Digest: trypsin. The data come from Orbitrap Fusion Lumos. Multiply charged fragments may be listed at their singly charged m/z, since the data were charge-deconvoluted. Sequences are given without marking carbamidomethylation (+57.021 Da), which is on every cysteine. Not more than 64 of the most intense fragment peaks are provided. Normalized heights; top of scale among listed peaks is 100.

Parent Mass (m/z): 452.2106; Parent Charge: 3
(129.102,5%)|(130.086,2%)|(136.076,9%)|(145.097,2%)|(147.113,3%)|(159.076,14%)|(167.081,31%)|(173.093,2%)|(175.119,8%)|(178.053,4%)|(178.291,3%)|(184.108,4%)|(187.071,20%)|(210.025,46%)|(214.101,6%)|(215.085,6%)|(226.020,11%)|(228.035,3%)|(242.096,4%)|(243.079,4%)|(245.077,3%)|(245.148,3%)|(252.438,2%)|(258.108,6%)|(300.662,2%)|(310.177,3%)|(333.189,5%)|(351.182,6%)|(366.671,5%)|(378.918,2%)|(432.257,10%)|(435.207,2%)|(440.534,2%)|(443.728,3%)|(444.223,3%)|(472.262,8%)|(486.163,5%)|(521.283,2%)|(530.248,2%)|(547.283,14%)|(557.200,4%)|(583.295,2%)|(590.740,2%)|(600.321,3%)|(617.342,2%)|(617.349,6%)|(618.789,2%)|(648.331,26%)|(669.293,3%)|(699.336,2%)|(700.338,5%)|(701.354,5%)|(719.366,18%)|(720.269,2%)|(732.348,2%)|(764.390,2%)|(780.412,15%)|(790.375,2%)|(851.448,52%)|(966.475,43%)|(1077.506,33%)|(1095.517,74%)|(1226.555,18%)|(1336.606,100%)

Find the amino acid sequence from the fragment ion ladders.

The neutral mass calculated from the precursor m/z 452.2106 and charge 3+ is 1353.610 Da.

y ladder (C-terminus first), start = water + proton (19.018):
y1 175.119: +156.101 = R
y 617.349: +442.230 = residues left unassigned
y 780.412: +163.063 = Y
y 851.448: +71.036 = A
y 966.475: +115.027 = D
y 1095.517: +129.042 = E
y 1226.555: +131.038 = M
Gap between the last y ion and the whole peptide (MH+): 128.06 = Q

So far the sequence reads QMEDAY{442.230}R, with masses in place of the unread parts.

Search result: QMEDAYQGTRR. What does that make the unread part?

442.230 Da is QGTR, whose residues add up to 442.229.
The peptide's calculated mass is 1353.610 Da.

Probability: 0.99
Peak annotations: 1095.52 y9+, 851.45 y7+, 966.48 y8+, 1077.51 y9-H2O+, 187.07 int DA, 1226.56 y10+, 780.41 y6+, 159.08 int GT, 136.08 immonium Y, 175.12 y1+, 472.26 y4-NH3+, 617.35 y5+, 486.16 b4-H2O+, 557.20 b5-H2O+, 243.08 b2-NH3+, 242.10 b2-H2O+, 600.32 y5-NH3+, 245.15 y4++, 245.08 int ED, 300.66 y5-NH3++, 720.27 b6-H2O+